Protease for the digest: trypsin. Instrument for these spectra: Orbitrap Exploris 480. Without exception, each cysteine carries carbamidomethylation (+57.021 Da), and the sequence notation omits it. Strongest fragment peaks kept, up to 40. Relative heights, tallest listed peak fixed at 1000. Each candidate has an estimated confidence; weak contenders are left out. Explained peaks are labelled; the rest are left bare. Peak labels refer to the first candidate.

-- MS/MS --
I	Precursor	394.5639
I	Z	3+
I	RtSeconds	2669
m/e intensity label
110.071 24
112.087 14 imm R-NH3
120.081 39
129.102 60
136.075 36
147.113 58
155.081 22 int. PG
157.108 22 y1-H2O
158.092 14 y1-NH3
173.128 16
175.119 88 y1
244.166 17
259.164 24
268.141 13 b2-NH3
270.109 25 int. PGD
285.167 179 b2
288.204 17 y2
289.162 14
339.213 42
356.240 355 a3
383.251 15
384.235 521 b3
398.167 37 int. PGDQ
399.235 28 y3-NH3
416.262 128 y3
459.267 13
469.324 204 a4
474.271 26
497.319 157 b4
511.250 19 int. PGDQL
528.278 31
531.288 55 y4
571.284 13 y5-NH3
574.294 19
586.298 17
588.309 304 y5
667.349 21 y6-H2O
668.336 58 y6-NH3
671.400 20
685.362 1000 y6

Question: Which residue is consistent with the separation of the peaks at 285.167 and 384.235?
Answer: Spacing 99.068 -> valine (V), residue mass 99.068.

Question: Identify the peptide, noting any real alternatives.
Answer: RQVIPGDQLR
Reliability: almost certain

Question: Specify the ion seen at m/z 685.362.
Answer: m/z 685.362 is identified as y6, representing the last 6 residues (PGDQLR), charge 1+.